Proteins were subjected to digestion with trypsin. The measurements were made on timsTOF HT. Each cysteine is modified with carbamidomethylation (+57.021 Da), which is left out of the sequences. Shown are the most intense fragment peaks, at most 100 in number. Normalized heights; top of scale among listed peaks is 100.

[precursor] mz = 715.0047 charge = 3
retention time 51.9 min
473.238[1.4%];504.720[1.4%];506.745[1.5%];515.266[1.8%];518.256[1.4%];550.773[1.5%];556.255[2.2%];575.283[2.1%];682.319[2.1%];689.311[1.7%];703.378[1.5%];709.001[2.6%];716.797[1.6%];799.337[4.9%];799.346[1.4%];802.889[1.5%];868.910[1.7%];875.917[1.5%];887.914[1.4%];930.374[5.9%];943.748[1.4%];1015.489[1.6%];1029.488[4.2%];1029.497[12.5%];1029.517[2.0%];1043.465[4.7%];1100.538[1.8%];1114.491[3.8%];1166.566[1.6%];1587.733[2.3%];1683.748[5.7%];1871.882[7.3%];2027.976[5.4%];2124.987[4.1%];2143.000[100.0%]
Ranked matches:
* DGVHFDQMIAPDNKDGQQK | 99%
Mods: none | Precursor mass error: +5.7 ppm | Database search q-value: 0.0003
Annotated peaks: 575.283 is y5, 703.378 is y6, 1029.497 is y9, 1100.538 is y10, 550.773 is y10^2, 1587.733 is y14, 1871.882 is y16, 2027.976 is y18, 556.255 is b5, 799.337 is b7, 930.374 is b8, 1043.465 is b9, 1114.491 is b10, 1683.748 is b15, 506.745 is y9-NH3^2, 709.001 is prec-H2O^3, 2143.000 is prec